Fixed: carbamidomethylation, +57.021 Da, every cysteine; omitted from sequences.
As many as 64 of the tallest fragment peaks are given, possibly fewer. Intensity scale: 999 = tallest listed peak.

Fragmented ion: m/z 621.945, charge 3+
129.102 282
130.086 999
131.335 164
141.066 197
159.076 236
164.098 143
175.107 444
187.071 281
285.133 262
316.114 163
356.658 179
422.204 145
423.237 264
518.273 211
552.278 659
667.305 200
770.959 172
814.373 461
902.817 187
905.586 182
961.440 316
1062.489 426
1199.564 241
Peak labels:
mz,ion
159.08,internal DA-CO
175.11,a2
187.07,internal DA
285.13,internal FH
316.11,internal DAE
423.24,y3
552.28,y4
667.31,y5
814.37,y6
961.44,y7
1062.49,y8
Candidate: TTDAEFHTFFDERTF [0.99]
Modifications: none
Molecular formula: C85H114N20O28
Monoisotopic mass: 1862.8111 Da
Explained intensity: 54%
Backbone bonds with an ion: 6 of 14
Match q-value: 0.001
Order not shown by the fragments: T1-H7, R13-F15

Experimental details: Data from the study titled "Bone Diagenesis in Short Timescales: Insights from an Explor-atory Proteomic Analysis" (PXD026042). This sample is of Rattus rattus origin. Exploratory bottom-up proteomics of rat limb bones to see how post-mortem conditions affect bone protein decay over short forensic timescales. Whole carcasses and excised fleshed limbs were exposed on a plastic surface, and defleshed bones were buried in soil. Samples were retrieved at intervals over 28 weeks, with 0-week controls. Recorded for this sample: material: limb bone; extract: acid-insoluble guanidine hydrochloride extract. Protein digestion was performed with trypsin. Data were collected on Q Exactive HF.